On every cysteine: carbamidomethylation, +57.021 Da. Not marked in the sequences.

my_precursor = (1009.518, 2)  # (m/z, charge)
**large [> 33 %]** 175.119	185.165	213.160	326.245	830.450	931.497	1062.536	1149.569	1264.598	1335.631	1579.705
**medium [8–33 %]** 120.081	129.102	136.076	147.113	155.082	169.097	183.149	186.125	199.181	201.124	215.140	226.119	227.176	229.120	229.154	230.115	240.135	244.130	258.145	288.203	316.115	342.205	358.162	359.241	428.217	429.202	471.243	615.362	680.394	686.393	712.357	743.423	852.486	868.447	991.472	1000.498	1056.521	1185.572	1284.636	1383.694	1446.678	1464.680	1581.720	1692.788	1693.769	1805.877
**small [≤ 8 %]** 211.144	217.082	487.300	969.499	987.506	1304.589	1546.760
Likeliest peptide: LVILDEADSMTSGAQQALR
ID confidence: 0.99
Modifications: none; Formula: C84H144N24O31S; Monoisotopic mass: 2017.0150 Da; Cleavages seen: 17 of 18; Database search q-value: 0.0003; Observed mass: 2017.021 Da; Residues whose order the peaks leave open: L1-V2
Peak annotations:
- y(1), 175.119
- a(2), 185.165
- IL-CO internal, 199.181
- LD-CO internal, 201.124
- b(2), 213.160
- IL internal, 227.176
- LD internal, 229.120
- y(2), 288.203
- DEA internal, 316.115
- b(3), 326.245
- ILD internal, 342.205
- LDE internal, 358.162
- y(3), 359.241
- ILDE internal, 471.243
- y(4), 487.300
- y(5), 615.362
- y(6), 686.393
- y(7), 743.423
- y(8), 830.450
- y(9), 931.497
- y(10), 1062.536
- y(11), 1149.569
- y(12), 1264.598
- y(13), 1335.631
- y(14)-H2O, 1446.678
- y(14), 1464.680
- y(15), 1579.705
- y(16), 1692.788
- y(17), 1805.877

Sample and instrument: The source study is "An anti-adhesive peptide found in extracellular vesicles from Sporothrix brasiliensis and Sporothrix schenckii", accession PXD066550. Source organism: Sporothrix sp. enzyme=trypsin. Instrument = Orbitrap Exploris 480; fragmentation = HCD.